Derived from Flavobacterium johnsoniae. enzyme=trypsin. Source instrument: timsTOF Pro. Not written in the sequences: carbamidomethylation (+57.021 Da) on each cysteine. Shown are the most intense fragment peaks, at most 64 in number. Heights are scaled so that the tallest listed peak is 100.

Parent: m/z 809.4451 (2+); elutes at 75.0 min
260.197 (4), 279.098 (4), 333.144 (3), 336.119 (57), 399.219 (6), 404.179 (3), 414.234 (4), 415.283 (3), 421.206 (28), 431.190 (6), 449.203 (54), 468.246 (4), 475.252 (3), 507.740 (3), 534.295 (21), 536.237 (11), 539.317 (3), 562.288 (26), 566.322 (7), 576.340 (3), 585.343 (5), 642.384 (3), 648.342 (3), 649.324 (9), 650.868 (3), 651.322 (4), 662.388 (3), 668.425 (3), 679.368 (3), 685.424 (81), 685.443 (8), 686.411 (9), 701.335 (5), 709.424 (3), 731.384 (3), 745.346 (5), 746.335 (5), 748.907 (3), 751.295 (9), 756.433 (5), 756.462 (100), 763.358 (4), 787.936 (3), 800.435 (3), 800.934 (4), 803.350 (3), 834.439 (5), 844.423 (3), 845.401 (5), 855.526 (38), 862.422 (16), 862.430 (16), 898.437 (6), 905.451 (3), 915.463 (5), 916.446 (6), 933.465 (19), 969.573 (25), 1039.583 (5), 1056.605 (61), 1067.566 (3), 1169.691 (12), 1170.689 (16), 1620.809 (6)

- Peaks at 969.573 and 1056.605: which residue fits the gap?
  The residue matching the gap of 87.032 is serine (S), residue mass 87.032.

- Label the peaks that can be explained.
  260.197,y(2) +IK
685.424,y(6)
756.462,y(7) +A
855.526,y(8) +V
969.573,y(9) +N
1056.605,y(10) +S
1169.691,y(11) +L
585.343,y(11)(2+)
279.098,b(2) +DY
336.119,b(3) +G
449.203,b(4) +L
562.288,b(5) +L
649.324,b(6) +S
763.358,b(7) +N
862.430,b(8) +V
933.465,b(9) +A
1039.583,y(10)-NH3
576.340,y(11)-H2O(2+)
431.190,b(4)-H2O
745.346,b(7)-H2O
746.335,b(7)-NH3
844.423,b(8)-H2O
845.401,b(8)-NH3
915.463,b(9)-H2O
916.446,b(9)-NH3
421.206,a(4)
534.295,a(5)
834.439,a(8)
800.435,parent-H2O(2+)
800.934,parent-NH3(2+)
414.234,internal LSNV
539.317,internal PSQII
1170.689,y(11) isotope

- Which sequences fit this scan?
  DYGLLSNVAPSQIIK (99%)

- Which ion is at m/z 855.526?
  You are looking at y(8) at m/z 855.526, which corresponds to the last 8 residues (VAPSQIIK), charge 1+.

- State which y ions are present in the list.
  y2, y6, y7, y8, y9, y10 and y11.

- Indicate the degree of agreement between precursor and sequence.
  The deviation from the calculated m/z of 809.4460 is -1.1 ppm.

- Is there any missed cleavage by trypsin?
  There are none.